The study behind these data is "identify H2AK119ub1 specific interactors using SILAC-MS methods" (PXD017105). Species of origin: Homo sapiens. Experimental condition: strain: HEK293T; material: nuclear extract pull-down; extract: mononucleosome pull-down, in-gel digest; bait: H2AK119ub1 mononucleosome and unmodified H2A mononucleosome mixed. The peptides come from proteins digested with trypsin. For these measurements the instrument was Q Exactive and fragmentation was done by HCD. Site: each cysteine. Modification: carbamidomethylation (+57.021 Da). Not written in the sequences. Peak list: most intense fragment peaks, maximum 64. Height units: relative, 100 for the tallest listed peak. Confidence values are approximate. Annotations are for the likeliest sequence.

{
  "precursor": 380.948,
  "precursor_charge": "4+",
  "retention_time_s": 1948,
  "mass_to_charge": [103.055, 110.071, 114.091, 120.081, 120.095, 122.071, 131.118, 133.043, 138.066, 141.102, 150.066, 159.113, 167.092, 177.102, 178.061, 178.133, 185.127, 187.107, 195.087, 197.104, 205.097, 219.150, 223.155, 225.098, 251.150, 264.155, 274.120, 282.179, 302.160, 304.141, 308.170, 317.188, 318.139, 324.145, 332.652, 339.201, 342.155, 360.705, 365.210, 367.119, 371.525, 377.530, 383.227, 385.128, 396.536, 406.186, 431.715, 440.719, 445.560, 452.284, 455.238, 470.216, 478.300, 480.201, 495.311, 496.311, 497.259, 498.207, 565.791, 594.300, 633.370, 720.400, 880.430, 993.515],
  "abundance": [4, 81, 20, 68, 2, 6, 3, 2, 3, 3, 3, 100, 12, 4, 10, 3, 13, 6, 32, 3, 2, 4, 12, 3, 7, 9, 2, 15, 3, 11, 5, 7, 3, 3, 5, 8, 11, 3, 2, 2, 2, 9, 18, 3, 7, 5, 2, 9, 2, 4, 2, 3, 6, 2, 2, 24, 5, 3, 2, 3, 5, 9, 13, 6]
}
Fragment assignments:
immonium H: 110.071
immonium F: 120.081
immonium C(cam): 133.043
a2: 159.113
int GH-28: 167.092
int FG-28: 177.102
y1: 185.127
b2: 187.107
int GH: 195.087
int SH-28: 197.104
int FG: 205.097
int HI-28: 223.155
int SH: 225.098
int HI: 251.150
int IC: 274.120
y2: 282.179
int GHI: 308.170
y5^2+: 317.188
int FGH: 342.155
y6^2+: 360.705
int CSH-18: 367.119
y9^3+: 377.530
y3: 383.227
int CSH: 385.128
y10^3+: 396.536
y7-18^2+: 431.715
y7^2+: 440.719
y11^3+: 445.560
int FGHI: 455.238
y4-18: 478.300
y4: 496.311
y8^2+: 497.259
y9^2+: 565.791
y10^2+: 594.300
y5: 633.370
y6: 720.400
y7: 880.430
y8: 993.515
Rank 1: SVFGHICSHLTPR(+10)
Match confidence: 99%
Calculated mass: 1519.7593 Da
Share of listed intensity explained: 81%
Bonds covered: 11 of 12
Protein: Myb-binding protein 1A (MYBBP1A, Q9BQG0)
Residues: 672-684
Measured neutral mass: 1519.763 Da